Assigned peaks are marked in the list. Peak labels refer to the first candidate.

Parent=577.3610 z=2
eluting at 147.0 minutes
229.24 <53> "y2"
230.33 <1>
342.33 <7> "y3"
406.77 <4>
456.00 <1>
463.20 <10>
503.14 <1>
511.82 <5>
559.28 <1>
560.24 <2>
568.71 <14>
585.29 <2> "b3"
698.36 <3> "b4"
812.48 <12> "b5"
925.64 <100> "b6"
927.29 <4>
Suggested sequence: [TMT6plex]-LNQLNLPL
Confidence in the match: high
PTMs: a TMT 6/10/11-plex tag on the N-terminus
Molecular formula: C50[13C]4H93N12[15N]O14
Error: +0.4 ppm
Share of listed intensity explained: 80%
Protein match: NADPH-dependent oxidoreductase (PAPYR_896, A0ABQ8UXJ1)
Protein's organism: Paratrimastix pyriformis

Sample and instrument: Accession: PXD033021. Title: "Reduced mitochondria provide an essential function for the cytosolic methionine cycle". In terms of species, the sample is from Paratrimastix pyriformis. Sample conditions: material: cells; tmt channels: differential centrifugation subcellular fractions (LOPIT). The peptides result from digestion with trypsin. Fragmentation: CID; instrument: Orbitrap Fusion. Fragment masses are of low resolution, good to about 0.5 m/z.